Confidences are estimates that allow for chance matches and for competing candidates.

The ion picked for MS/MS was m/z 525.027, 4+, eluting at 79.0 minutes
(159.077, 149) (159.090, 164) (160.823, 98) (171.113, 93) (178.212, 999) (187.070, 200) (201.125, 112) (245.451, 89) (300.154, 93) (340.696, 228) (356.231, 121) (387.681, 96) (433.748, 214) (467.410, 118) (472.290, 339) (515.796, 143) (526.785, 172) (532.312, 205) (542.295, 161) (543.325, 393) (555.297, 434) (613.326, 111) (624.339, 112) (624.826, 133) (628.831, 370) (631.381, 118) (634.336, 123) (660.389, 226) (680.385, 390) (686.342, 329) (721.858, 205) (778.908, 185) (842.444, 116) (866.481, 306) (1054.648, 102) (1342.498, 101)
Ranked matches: {"GELK(+114.04)IADFGWSVHAPSLR": "confident, 99%"}
Modifications: a diglycine remnant of ubiquitin on K4
Chemical formula: C95H145N27O27
Backbone bonds with an ion: 12 of 17
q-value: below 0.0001
Source protein: Aurora kinase B (AURKB, Q96GD4)
Species: Homo sapiens
Precursor neutral mass: 2096.079 Da
Ions assigned:
(159.077, 149)[a2] (159.090, 164)[imm(W)] (160.823, 98)[none] (171.113, 93)[none] (178.212, 999)[none] (187.070, 200)[b2] (201.125, 112)[internal-SL] (245.451, 89)[none] (300.154, 93)[b3] (340.696, 228)[y6++] (356.231, 121)[internal-LK(+114.04)] (387.681, 96)[none] (433.748, 214)[y8++] (467.410, 118)[none] (472.290, 339)[y4] (515.796, 143)[none] (526.785, 172)[y9++] (532.312, 205)[none] (542.295, 161)[b4] (543.325, 393)[y5] (555.297, 434)[y10++] (613.326, 111)[none] (624.339, 112)[none] (624.826, 133)[none] (628.831, 370)[y11++] (631.381, 118)[none] (634.336, 123)[none] (660.389, 226)[none] (680.385, 390)[y6] (686.342, 329)[y12++] (721.858, 205)[y13++] (778.908, 185)[none] (842.444, 116)[none] (866.481, 306)[y8] (1054.648, 102)[none] (1342.498, 101)[none]

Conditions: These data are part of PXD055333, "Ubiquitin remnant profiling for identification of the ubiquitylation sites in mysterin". The biological material was derived from Homo sapiens. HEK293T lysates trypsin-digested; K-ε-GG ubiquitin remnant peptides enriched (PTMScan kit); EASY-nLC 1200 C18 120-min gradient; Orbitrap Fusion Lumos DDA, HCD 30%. Sample conditions: strain: HEK293T; material: cells; genotype: mysterin RING finger mutant (H4014N) overexpression; extract: K-ε-GG ubiquitin remnant peptide enrichment. Digest: trypsin. The fragmentation method was HCD, and the measurements were made on Orbitrap Fusion Lumos.